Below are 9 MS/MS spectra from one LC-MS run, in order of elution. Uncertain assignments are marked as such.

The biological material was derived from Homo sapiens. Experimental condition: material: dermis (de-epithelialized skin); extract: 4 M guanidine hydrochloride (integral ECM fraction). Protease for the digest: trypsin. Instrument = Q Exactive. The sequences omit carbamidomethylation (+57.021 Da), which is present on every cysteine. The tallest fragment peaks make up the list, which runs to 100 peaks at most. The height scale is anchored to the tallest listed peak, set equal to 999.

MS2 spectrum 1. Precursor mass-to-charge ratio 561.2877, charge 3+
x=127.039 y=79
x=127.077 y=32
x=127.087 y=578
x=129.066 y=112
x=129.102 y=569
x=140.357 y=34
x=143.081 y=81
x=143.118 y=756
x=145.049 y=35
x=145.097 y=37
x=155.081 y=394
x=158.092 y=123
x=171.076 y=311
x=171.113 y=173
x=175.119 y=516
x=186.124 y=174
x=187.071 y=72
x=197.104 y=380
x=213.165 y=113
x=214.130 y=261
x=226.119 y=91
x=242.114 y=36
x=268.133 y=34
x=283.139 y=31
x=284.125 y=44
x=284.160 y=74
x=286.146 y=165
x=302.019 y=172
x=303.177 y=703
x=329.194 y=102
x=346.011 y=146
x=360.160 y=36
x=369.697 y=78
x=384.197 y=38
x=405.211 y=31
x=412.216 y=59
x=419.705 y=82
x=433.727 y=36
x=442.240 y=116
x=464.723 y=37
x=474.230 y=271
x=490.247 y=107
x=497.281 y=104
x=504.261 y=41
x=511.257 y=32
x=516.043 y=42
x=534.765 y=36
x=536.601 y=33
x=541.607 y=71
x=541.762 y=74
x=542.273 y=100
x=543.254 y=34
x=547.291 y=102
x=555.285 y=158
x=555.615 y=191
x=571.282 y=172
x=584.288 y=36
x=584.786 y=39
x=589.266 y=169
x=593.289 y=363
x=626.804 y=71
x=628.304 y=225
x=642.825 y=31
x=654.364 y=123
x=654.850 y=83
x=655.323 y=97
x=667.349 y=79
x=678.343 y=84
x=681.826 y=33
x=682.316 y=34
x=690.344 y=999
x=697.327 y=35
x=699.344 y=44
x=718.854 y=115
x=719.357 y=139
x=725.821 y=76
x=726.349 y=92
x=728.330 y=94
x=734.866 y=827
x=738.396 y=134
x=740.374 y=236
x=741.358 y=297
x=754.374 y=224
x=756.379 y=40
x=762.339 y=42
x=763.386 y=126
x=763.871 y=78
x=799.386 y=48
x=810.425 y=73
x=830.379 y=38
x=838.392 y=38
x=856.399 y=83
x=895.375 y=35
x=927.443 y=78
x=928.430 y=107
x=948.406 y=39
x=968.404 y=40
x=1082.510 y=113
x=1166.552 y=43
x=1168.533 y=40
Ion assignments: y1 = 175.119, y3 = 303.177, y6 = 589.266, y13^2 = 593.289, y15^2 = 678.343, y16^2 = 734.866, y16^3 = 490.247, b2 = 214.130, b4 = 384.197, b5 = 497.281, b7 = 667.349, b8 = 738.396, b8^2 = 369.697, b9^2 = 405.211, b10^2 = 433.727, b12^2 = 547.291, b15^2 = 690.344, b16^2 = 718.854, b17^2 = 754.374, y1-17 = 158.092, y3-17 = 286.146, y7-17 = 728.330, y8-17 = 799.386, y9-17 = 856.399, y10-17 = 927.443, y13-17 = 1168.533, y13-18^2 = 584.288, y16-17^2 = 726.349, b2-17 = 197.104, b15-17^2 = 681.826, parent-18^3 = 555.285, parent-17^3 = 555.615, int GA = 129.066, int AA = 143.081, int GL-28 = 143.118, int P[Oxidation]G = 171.076, int GL = 171.113, int P[Oxidation]GA = 242.114, int P[Oxidation]GL = 284.160, y13-18^2 13C = 584.786, b16^2 13C = 719.357
Shortlist:
- GRP[Oxidation]GLP[Oxidation]GAAGARGNDGAR: 0.75
- none of these: 0.25

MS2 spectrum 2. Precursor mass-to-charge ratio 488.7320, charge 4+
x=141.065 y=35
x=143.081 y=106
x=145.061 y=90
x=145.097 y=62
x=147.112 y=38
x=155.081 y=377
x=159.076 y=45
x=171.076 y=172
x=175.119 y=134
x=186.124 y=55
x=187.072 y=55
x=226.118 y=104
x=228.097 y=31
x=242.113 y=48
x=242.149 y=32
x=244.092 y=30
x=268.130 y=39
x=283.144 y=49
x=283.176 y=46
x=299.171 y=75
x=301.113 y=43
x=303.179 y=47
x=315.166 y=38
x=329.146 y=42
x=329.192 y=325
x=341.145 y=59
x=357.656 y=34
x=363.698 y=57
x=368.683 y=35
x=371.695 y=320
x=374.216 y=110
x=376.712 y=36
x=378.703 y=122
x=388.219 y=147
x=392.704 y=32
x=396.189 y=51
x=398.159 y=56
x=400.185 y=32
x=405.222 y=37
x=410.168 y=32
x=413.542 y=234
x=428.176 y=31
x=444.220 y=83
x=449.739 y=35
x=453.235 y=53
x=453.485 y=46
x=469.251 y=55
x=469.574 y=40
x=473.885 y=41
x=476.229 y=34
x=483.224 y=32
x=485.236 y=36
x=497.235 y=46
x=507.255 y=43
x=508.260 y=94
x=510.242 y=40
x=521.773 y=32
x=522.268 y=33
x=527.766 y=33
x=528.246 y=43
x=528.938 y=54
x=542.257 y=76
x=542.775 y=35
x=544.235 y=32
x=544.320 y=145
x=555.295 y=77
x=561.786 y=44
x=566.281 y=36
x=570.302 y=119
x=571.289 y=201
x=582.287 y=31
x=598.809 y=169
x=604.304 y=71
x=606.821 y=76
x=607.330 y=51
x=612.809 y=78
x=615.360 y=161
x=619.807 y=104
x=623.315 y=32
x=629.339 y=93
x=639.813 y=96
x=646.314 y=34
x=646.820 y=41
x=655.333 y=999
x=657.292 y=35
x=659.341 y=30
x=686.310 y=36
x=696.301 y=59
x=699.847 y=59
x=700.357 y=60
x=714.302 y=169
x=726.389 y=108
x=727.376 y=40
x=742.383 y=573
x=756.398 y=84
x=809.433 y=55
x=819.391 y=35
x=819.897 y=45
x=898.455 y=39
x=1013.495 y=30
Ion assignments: y1 = 175.119, y3 = 329.192, y4 = 444.220, y6 = 629.339, y6^2 = 315.166, y7 = 742.383, y7^2 = 371.695, y9^2 = 449.739, y10 = 1013.495, y10^2 = 507.255, y11^2 = 542.775, y12^2 = 571.289, y13^2 = 619.807, y13^3 = 413.542, b7 = 657.292, b7^2 = 329.146, b8 = 714.302, b8^2 = 357.656, y5-17 = 555.295, y14-17^2 = 639.813, b3-18 = 283.144, b4-17 = 341.145, b4-17^2 = 171.076, b8-18 = 696.301, a2 = 145.061, a8 = 686.310, int PGA = 226.118, int P[Oxidation]GG = 228.097, int GAD = 244.092, int P[Oxidation]GK = 299.171, int GADG = 301.113, int PGADGV = 497.235
Shortlist:
- GDKGEP[Oxidation]GGPGADGVP[Oxidation]GKDGPR: 0.70
- none of these: 0.30

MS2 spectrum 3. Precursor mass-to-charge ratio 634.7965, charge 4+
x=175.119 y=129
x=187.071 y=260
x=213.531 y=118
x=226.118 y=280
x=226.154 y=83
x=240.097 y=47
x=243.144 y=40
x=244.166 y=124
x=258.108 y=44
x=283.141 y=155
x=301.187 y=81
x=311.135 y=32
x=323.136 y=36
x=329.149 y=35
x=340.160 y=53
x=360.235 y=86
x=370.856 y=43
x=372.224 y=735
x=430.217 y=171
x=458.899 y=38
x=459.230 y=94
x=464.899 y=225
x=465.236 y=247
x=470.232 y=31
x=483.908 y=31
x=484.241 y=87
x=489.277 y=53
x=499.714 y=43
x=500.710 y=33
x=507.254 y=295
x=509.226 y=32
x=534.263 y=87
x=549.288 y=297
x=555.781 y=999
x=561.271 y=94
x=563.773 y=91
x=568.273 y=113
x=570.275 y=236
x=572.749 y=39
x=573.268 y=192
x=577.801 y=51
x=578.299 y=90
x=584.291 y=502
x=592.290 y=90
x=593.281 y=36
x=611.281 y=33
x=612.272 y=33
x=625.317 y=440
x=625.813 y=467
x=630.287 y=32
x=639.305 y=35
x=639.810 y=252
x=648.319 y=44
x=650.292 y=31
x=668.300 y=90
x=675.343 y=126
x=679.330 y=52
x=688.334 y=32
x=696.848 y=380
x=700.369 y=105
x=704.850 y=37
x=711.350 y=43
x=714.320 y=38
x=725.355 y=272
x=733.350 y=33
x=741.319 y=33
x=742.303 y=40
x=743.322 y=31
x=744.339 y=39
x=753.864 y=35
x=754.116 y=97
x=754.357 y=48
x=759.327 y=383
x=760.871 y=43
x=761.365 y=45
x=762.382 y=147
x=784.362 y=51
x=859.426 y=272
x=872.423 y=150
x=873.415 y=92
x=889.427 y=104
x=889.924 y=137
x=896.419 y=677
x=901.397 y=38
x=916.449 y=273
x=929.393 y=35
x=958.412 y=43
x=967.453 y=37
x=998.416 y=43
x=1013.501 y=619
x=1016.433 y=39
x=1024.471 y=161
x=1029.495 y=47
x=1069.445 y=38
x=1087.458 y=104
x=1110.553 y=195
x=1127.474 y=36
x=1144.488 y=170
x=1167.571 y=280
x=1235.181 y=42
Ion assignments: y1 = 175.119, y3 = 360.235, y4 = 489.277, y6 = 675.343, y7 = 762.382, y8 = 859.426, y8^2 = 430.217, y9 = 916.449, y10 = 1013.501, y10^2 = 507.254, y11 = 1110.553, y11^2 = 555.781, y11^3 = 370.856, y12 = 1167.571, y12^2 = 584.291, y13^2 = 648.319, y14^2 = 696.848, y14^3 = 464.899, y15^2 = 725.355, y15^3 = 483.908, y16^2 = 760.871, y19^2 = 889.427, y19^3 = 593.281, b2 = 187.071, b6 = 573.268, b7 = 630.287, b8 = 759.327, b10 = 929.393, b11 = 1016.433, b12 = 1087.458, b13 = 1144.488, b13^2 = 572.749, y13-17^2 = 639.810, y14-17^2 = 688.334, b7-18 = 612.272, b8-18 = 741.319, b8-17 = 742.303, b11-18 = 998.416, b11-18^2 = 499.714, b12-18 = 1069.445, a10 = 901.397, int PQ = 226.118, int P[Oxidation]GS-18 = 240.097, int NK = 243.144, int P[Oxidation]GS = 258.108, int GPQ = 283.141, int GPQG = 340.160, int PQGPPG = 534.263, y14^3 13C = 465.236, y19^2 13C = 889.924
Shortlist:
- GESGNKGEP[Oxidation]GSAGPQGPPGPSGEEGKR: 0.75
- none of these: 0.25

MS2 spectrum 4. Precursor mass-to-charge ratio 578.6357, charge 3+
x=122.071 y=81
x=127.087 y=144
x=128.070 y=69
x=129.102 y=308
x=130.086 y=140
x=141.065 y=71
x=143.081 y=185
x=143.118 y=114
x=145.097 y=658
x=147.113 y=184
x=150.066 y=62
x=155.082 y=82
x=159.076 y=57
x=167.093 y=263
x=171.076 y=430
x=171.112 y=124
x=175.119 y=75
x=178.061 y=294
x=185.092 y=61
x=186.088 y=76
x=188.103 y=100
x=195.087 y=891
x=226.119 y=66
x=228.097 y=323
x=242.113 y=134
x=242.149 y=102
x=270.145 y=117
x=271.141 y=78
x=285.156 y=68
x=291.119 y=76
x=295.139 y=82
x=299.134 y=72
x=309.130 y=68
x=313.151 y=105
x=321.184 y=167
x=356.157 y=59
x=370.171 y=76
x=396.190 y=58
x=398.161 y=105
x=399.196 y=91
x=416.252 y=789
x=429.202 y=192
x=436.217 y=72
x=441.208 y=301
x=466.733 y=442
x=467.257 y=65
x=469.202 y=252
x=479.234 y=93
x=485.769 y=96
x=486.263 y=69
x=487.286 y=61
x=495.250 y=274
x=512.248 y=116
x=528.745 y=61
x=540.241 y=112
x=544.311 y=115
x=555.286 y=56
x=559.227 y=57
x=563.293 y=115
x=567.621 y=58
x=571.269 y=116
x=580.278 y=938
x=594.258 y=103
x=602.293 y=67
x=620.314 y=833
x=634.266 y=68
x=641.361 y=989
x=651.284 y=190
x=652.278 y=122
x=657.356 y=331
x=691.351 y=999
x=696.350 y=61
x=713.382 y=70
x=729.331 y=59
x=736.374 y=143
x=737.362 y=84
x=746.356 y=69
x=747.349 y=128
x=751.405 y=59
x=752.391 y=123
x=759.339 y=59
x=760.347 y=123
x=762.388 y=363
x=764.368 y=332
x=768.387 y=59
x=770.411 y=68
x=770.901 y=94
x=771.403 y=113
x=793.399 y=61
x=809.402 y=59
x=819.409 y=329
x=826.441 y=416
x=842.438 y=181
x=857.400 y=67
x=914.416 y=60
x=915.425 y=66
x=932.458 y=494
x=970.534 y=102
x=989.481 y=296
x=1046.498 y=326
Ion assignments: nothing assigned
Shortlist: unidentified

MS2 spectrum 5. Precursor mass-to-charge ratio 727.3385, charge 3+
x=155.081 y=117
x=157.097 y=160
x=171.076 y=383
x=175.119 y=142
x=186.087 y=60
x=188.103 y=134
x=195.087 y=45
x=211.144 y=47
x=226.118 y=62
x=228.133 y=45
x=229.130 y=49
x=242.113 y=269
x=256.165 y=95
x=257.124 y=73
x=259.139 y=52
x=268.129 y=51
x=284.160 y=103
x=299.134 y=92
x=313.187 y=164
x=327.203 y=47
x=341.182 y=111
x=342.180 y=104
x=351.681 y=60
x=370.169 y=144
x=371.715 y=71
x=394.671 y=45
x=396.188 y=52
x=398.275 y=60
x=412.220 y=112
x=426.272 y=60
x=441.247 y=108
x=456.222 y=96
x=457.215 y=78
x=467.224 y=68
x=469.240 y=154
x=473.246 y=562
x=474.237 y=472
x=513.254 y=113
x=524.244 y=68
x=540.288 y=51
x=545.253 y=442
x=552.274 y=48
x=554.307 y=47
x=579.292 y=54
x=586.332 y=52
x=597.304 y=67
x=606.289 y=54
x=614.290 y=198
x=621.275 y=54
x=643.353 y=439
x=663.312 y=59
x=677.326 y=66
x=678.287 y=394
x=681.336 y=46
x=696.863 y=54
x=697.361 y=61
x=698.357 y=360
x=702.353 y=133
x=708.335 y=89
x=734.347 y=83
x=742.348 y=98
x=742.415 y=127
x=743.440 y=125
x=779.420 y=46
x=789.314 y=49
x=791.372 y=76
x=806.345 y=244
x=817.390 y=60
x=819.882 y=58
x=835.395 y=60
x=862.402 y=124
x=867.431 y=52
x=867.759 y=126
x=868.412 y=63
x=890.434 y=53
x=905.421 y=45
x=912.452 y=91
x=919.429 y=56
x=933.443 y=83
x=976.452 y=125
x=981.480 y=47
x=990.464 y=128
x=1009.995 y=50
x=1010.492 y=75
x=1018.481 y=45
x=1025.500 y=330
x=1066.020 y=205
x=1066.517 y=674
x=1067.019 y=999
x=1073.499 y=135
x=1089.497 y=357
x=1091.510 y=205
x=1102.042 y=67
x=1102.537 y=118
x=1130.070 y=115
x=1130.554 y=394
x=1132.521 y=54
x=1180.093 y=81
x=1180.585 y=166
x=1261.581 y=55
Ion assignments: y1 = 175.119, y6 = 678.287, y7 = 806.345, y8 = 919.429, y9 = 976.452, y10 = 1089.497, y10^2 = 545.253, y23^3 = 708.335, b4 = 257.124, b6 = 467.224, b7 = 524.244, b9 = 734.347, b10 = 791.372, b11 = 862.402, b12 = 933.443, b13 = 990.464, b14 = 1091.510, b16 = 1261.581, y4-18 = 456.222, y6-64 = 614.290, y7-64 = 742.348, y7-17 = 789.314, y7-18^2 = 394.671, y9-64 = 912.452, y10-64 = 1025.500, y10-64^2 = 513.254, y17-18^2 = 819.882, b14-18 = 1073.499, a4 = 229.130, int AGP = 226.118, int P[Oxidation]GA = 242.113, int GPP[Oxidation] = 268.129, int P[Oxidation]GL = 284.160, int P[Oxidation]GAAG = 370.169, int P[Oxidation]GLQ = 412.220, int P[Oxidation]GLQG = 469.240
Shortlist:
- GAAGPP[Oxidation]GPP[Oxidation]GAAGTP[Oxidation]GLQGM[Oxidation]P[Oxidation]GER: 0.55
- GAAGP[Oxidation]PGPP[Oxidation]GAAGTP[Oxidation]GLQGM[Oxidation]P[Oxidation]GER: 0.10
- none of these: 0.35

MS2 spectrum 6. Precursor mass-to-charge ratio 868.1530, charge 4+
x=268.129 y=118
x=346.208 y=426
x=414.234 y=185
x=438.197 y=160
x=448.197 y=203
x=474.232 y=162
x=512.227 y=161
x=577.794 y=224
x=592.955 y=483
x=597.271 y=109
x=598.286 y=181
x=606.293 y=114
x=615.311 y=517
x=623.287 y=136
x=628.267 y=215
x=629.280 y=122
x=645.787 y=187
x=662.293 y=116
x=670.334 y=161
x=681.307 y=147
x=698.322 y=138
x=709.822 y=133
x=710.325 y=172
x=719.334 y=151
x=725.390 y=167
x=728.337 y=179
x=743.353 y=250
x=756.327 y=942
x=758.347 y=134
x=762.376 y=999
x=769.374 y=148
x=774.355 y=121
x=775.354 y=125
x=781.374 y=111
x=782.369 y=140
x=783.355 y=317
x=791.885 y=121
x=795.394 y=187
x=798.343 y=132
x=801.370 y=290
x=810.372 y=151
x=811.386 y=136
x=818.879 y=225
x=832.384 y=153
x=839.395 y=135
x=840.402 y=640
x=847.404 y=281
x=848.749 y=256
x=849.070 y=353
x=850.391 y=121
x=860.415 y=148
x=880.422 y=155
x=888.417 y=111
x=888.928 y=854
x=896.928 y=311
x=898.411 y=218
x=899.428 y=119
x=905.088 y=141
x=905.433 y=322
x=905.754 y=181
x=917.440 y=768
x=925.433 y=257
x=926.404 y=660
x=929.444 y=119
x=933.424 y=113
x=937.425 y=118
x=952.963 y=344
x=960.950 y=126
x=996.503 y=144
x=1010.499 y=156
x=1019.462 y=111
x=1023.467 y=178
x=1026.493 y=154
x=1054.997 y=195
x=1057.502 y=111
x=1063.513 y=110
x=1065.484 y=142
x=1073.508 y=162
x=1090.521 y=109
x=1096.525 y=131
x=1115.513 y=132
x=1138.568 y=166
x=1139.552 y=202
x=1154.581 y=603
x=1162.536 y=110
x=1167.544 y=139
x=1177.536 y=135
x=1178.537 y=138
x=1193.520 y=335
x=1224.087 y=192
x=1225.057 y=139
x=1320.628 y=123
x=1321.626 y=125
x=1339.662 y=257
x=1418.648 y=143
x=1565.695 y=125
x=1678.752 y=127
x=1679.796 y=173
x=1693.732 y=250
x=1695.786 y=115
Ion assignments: y4 = 346.208, y7 = 615.311, y9 = 801.370, y13 = 1154.581, y13^2 = 577.794, y15 = 1339.662, y15^2 = 670.334, y18^2 = 791.885, y19 = 1679.796, y19^2 = 840.402, y20^2 = 888.928, y20^3 = 592.955, y21^2 = 917.440, y22^2 = 952.963, y23^2 = 1026.493, y24^2 = 1054.997, y25^2 = 1090.521, y27^2 = 1167.544, y28^2 = 1224.087, y29^3 = 848.749, y31^3 = 905.433, b8 = 756.327, b10 = 926.404, b11^2 = 512.227, b13 = 1193.520, b13^2 = 597.271, b14^2 = 645.787, b15^2 = 681.307, b16 = 1418.648, b16^2 = 709.822, b17 = 1565.695, b17^2 = 783.355, b18^2 = 818.879, y7-17 = 598.286, y16-17^2 = 719.334, y20-17^2 = 880.422, b17-18^2 = 774.355, a8 = 728.337, int P[Oxidation]GP = 268.129, int P[Oxidation]GPP[Oxidation]G = 438.197, int P[Oxidation]GDRGE = 628.267, b16^2 13C = 710.325
Shortlist:
- GAP[Oxidation]GDRGEP[Oxidation]GPP[Oxidation]GPAGFAGPPGADGQPGAKGEPGDAGAK: 0.35
- none of these: 0.65

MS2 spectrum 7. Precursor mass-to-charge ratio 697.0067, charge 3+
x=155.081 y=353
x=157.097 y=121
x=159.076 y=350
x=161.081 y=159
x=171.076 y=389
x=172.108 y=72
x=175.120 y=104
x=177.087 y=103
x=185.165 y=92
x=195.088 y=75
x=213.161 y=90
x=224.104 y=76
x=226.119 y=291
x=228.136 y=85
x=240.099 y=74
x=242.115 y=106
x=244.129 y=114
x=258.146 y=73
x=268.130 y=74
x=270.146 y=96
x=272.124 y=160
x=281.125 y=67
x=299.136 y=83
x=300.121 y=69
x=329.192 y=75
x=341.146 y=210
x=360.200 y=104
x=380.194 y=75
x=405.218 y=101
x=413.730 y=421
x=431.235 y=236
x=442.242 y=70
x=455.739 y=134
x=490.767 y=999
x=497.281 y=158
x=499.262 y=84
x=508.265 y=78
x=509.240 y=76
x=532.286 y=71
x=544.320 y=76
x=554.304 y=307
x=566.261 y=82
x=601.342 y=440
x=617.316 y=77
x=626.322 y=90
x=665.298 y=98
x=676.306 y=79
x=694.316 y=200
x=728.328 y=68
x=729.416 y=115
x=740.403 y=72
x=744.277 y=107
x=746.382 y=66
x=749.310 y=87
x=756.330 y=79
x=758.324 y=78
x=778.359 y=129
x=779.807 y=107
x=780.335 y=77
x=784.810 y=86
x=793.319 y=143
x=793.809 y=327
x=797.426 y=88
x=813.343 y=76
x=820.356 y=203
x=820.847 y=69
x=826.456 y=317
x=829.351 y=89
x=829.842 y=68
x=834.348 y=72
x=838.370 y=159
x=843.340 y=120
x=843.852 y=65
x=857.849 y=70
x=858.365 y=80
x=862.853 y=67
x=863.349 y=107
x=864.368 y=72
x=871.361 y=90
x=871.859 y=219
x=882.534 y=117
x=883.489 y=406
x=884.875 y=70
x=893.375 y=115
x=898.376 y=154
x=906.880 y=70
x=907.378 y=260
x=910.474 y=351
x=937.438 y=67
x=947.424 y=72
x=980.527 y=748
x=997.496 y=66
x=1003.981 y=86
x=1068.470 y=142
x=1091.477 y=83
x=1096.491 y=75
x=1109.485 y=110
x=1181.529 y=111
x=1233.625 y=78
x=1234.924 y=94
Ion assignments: y1 = 175.120, y3 = 360.200, y4 = 431.235, y5 = 544.320, y6 = 601.342, y8 = 826.456, y8^2 = 413.730, y9^2 = 442.242, y10 = 980.527, y10^2 = 490.767, y13^2 = 626.322, b3 = 242.115, b4 = 299.136, b11 = 838.370, b14 = 1109.485, y8-17^2 = 405.218, y11-18^2 = 532.286, y13-18 = 1233.625, y13-18^2 = 617.316, b3-18 = 224.104, b4-18 = 281.125, b11-18 = 820.356, b14-18 = 1091.477, int PGA = 226.119, int P[Oxidation]GT = 272.124, int PGAD = 341.146, int PGPQ = 380.194
Shortlist:
- GSPGADGPAGAP[Oxidation]GTPGPQGIAGQR: 0.40
- none of these: 0.60

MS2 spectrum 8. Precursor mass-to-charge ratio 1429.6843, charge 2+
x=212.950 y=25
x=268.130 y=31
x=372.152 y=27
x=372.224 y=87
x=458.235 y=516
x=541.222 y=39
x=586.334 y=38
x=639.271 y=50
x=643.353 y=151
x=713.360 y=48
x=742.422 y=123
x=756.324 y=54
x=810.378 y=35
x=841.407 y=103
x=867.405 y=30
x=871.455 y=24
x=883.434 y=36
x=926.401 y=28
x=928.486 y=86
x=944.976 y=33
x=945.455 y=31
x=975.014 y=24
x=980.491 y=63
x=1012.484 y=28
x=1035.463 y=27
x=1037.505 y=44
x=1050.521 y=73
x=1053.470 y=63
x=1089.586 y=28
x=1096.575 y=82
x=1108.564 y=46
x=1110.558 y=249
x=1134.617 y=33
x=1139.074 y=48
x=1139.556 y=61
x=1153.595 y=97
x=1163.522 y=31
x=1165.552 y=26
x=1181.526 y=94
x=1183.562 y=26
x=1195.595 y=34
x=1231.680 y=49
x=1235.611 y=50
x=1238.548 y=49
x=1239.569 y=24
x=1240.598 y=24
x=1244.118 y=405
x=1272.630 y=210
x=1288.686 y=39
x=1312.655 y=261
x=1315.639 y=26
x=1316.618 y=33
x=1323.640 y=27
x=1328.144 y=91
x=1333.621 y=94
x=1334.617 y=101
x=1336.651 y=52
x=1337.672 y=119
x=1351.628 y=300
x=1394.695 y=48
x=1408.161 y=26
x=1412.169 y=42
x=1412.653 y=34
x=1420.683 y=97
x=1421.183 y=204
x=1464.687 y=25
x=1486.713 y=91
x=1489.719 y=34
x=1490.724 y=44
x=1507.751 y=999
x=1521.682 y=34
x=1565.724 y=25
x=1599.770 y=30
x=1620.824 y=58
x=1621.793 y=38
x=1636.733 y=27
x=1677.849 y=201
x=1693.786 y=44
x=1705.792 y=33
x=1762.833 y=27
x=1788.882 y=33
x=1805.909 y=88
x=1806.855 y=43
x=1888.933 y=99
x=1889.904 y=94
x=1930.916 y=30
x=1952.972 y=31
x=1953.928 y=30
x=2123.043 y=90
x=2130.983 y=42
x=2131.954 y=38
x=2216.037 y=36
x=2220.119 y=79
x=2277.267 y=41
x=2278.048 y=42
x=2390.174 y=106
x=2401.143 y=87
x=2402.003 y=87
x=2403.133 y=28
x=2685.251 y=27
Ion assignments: y4 = 458.235, y5 = 586.334, y6 = 643.353, y7 = 742.422, y8 = 871.455, y9 = 928.486, y11 = 1096.575, y12 = 1153.595, y14 = 1337.672, y15 = 1394.695, y16 = 1507.751, y17 = 1620.824, y18 = 1677.849, y19 = 1805.909, y20 = 1952.972, y22 = 2123.043, y23 = 2220.119, y23^2 = 1110.558, y24^2 = 1139.074, y25 = 2390.174, y25^2 = 1195.595, y26^2 = 1244.118, y27^2 = 1272.630, y28^2 = 1336.651, b4 = 372.152, b7 = 639.271, b11 = 1053.470, b12 = 1181.526, b13 = 1238.548, b14 = 1351.628, b15 = 1464.687, b16 = 1521.682, b18 = 1705.792, b19 = 1762.833, b21 = 1930.916, b24 = 2216.037, b26 = 2401.143, y16-18 = 1489.719, y16-17 = 1490.724, y19-17 = 1788.882, y26-17^2 = 1235.611, y28-17^2 = 1328.144, b11-18 = 1035.463, b12-18 = 1163.522, b14-18 = 1333.621, b14-17 = 1334.617, b27-18^2 = 1240.598, a14 = 1323.640, parent-18^2 = 1420.683, parent-17^2 = 1421.183, int GPP[Oxidation] = 268.130
Shortlist:
- GEQGPP[Oxidation]GPP[Oxidation]GFQGLP[Oxidation]GPSGPAGEVGKPGER: 0.75
- none of these: 0.25

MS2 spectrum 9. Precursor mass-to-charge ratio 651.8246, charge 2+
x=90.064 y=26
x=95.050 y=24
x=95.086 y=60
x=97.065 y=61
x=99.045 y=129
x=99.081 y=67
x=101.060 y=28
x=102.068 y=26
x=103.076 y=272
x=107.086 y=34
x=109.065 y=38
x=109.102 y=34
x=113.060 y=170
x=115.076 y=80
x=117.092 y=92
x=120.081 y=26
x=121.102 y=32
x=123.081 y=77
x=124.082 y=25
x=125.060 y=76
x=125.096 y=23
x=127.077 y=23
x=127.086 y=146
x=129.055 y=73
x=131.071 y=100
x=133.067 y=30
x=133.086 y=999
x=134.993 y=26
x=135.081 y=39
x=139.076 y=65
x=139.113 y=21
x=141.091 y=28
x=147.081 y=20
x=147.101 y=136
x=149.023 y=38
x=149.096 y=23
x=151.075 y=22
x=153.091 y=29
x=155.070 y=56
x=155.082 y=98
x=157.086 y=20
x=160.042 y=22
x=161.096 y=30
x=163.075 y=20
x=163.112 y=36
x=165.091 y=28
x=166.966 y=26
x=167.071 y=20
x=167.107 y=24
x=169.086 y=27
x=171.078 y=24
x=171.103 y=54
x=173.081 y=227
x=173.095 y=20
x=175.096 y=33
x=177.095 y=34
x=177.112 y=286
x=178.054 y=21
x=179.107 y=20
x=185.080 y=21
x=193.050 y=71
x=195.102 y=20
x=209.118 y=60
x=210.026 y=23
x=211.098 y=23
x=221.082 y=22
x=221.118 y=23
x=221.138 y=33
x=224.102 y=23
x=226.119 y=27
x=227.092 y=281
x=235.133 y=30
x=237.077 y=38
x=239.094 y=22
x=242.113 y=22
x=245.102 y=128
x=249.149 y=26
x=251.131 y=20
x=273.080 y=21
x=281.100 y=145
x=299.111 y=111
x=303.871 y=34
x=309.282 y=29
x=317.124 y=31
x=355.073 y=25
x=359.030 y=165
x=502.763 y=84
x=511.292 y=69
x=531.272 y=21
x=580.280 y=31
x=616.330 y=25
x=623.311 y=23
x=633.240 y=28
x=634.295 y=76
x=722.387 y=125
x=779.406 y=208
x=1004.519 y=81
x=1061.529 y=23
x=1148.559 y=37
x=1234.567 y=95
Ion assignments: y5 = 511.292, y8 = 722.387, y9 = 779.406, y11 = 1004.519, y11^2 = 502.763, y12 = 1061.529, y12^2 = 531.272, y13 = 1148.559, y14^2 = 623.311, b2 = 155.082, b3 = 242.113, b3-18 = 224.102, a2 = 127.086
Shortlist:
- GPSGPQGPGGPP[Oxidation]GPK: 0.35
- none of these: 0.65